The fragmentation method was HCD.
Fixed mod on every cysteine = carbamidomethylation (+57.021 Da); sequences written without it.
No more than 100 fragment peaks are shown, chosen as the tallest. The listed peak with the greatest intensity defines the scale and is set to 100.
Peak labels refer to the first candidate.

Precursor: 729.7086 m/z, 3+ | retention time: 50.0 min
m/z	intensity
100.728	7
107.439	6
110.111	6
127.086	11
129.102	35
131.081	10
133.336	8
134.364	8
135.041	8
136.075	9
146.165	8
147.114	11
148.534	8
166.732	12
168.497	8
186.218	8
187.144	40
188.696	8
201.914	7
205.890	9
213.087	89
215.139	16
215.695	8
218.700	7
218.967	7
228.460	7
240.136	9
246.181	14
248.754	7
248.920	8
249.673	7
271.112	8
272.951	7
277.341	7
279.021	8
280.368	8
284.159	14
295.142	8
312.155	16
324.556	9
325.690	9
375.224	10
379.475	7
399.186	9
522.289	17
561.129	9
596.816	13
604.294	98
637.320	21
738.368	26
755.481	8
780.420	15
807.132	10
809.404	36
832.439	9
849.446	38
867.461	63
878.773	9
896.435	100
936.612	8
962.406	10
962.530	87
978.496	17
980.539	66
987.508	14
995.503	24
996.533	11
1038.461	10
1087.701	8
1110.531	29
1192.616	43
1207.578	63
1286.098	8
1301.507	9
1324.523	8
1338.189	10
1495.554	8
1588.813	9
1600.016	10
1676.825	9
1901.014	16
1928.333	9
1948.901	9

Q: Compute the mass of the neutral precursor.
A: First m/z − 1.00728, then × 3: 2186.104 Da.

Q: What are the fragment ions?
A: 246.181 y2 +KV, 375.224 y3 +E, 522.289 y4 +F, 637.320 y5 +D, 738.368 y6 +T, 809.404 y7 +A, 896.435 y8 +S, 995.503 y9 +V, 1110.531 y10 +D, 1207.578 y11 +P, 604.294 y11 2+, 215.139 b2 +TI, 780.420 b7, 867.461 b8 +S, 980.539 b9 +L, 1192.616 b11 +PD, 596.816 b11 2+, 849.446 b8-H2O, 962.530 b9-H2O, 187.144 a2, 213.087 internal PD, 312.155 internal PDV, 399.186 internal PDVS

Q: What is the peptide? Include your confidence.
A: TIVLHDTSLPDVSATDFEKV (confidence 99%)

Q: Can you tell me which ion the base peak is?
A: The ion observed at m/z 896.435 is y8. It represents the last 8 residues (SATDFEKV), charge 1+.

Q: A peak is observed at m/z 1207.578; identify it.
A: The annotation at m/z 1207.578 is y11, which stands for the last 11 residues (PDVSATDFEKV), charge 1+.